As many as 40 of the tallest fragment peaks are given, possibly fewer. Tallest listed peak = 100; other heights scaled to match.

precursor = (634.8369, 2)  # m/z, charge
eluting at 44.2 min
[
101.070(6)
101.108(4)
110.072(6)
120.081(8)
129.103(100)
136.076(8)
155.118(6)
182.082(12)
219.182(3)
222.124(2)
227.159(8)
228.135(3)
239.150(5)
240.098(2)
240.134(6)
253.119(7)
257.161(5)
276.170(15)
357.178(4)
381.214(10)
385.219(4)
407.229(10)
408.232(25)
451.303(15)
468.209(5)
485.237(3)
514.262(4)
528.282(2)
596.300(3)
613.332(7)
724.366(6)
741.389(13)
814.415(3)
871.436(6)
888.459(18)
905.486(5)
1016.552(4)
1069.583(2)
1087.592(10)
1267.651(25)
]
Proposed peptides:
  KQQEVQFKAY (99%)
Elemental formula: C58H89N15O17
Theoretical neutral mass: 1267.6561 Da
Bonds covered: 8 of 9
Protein's organism: Homo sapiens
Measured neutral mass: 1267.659 Da
Order taken from the database: K1-Q2
Identified fragments: 101.070 -> Imm-Q; 101.108 -> a1; 120.081 -> Imm-F; 136.076 -> Imm-Y; 182.082 -> y1; 239.150 -> b2-H2O; 240.134 -> b2-NH3; 253.119 -> y2; 257.161 -> b2; 357.178 -> int(QEV); 381.214 -> y3; 385.219 -> b3; 485.237 -> int(QQEV); 514.262 -> b4; 528.282 -> y4; 596.300 -> b5-NH3; 613.332 -> b5; 724.366 -> b6-NH3; 741.389 -> b6; 871.436 -> b7-NH3; 888.459 -> b7; 1016.552 -> b8; 1069.583 -> b9-H2O; 1087.592 -> b9

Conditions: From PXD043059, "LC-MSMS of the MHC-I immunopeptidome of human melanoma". This one is from Homo sapiens. Sample conditions: extract: MHC class I immunoprecipitated peptides. The analysis was done without digesting the sample with a protease. Spectrometer: orbitrap.